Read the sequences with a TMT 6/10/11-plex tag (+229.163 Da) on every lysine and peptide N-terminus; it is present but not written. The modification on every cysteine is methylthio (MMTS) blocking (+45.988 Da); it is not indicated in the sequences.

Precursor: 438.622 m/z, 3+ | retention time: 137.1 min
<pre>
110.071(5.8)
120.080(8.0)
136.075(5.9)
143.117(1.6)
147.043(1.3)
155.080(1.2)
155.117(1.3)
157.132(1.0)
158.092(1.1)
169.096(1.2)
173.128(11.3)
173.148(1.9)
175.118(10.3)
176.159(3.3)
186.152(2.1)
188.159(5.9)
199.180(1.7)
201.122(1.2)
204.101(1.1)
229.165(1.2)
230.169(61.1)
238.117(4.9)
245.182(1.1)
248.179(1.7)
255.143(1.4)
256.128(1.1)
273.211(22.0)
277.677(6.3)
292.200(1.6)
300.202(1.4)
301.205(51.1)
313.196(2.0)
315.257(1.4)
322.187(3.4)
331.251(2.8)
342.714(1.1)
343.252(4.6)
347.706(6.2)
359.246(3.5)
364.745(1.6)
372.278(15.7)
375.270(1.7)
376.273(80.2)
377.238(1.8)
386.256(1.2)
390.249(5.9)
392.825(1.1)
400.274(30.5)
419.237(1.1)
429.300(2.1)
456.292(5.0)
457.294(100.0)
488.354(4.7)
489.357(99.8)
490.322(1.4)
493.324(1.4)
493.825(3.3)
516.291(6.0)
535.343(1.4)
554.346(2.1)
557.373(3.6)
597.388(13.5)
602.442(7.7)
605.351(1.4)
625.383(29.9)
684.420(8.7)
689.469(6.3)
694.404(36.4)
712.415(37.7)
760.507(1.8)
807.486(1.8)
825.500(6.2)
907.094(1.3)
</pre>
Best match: AVGPASILK
Reliability: 0.99
Elemental formula: C55[13C]8H110N12[15N]2O15
Bond coverage: 8 of 8
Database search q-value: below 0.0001
Neutral mass: 1312.844 Da
Residues the ladder does not order: none
Labelled peaks:
m/z 376.273: y1
m/z 489.357: y2
m/z 245.182: y2^2
m/z 602.442: y3
m/z 689.469: y4
m/z 760.507: y5
m/z 301.205: b1
m/z 400.274: b2
m/z 457.294: b3
m/z 554.346: b4
m/z 625.383: b5
m/z 712.415: b6
m/z 825.500: b7
m/z 359.246: y1-17
m/z 694.404: b6-18
m/z 807.486: b7-18
m/z 273.211: a1
m/z 372.278: a2
m/z 429.300: a3
m/z 597.388: a5
m/z 684.420: a6
m/z 155.080: internal GP
m/z 169.096: internal PA
m/z 173.128: internal SI-28
m/z 201.122: internal SI
m/z 238.117: internal PAS-18
m/z 256.128: internal PAS
m/z 230.169: whole tag

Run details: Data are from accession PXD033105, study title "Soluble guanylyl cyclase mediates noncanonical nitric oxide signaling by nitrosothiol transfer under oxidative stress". The study's record names Mus musculus and Rattus norvegicus. Cleavage enzyme: trypsin. For these measurements the instrument was Q Exactive HF.